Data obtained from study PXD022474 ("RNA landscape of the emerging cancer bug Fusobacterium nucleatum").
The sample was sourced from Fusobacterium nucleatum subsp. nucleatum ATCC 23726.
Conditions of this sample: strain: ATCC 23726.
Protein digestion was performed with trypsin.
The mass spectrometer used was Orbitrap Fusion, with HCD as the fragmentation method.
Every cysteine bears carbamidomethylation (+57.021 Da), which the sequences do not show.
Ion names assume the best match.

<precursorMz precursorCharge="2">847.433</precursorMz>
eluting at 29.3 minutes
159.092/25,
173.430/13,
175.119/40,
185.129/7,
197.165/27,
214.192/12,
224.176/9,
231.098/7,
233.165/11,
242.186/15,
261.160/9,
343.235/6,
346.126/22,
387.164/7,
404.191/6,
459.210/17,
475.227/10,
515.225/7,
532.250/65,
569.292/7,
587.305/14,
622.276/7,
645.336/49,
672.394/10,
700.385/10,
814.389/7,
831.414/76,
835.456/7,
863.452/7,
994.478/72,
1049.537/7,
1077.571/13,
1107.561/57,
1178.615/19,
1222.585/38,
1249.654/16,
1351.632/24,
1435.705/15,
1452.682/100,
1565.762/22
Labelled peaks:
175.119  y1+ +R
404.191  y3+ +ND
475.227  y4+ +A
532.250  y5+ +G
645.336  y6+ +I
831.414  y7+ +W
994.478  y8+ +Y
1107.561  y9+ +L
1222.585  y10+ +D
1351.632  y11+ +E
1452.682  y12+ +T
1565.762  y13+ +I
242.186  b2+ +KI
343.235  b3+ +T
587.305  b5+ +ED
700.385  b6+ +L
863.452  b7+ +Y
1049.537  b8+ +W
387.164  y3-NH3+
515.225  y5-NH3+
814.389  y7-NH3+
224.176  b2-H2O+
569.292  b5-H2O+
214.192  a2+
672.394  a6+
835.456  a7+
231.098  internal TE
346.126  internal TED
459.210  internal ITED
159.092  imm W
Peptide candidates:
#1 KITEDLYWIGANDR - 99%
PTMs: none
Molecular formula: C76H116N20O24
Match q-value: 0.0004
Source protein: Metallo-beta-lactamase domain protein (HMPREF0397_1186, D5RDA1)
Residues: 6-19
Taxon: Fusobacterium nucleatum
Residues whose order the peaks leave open: N12-D13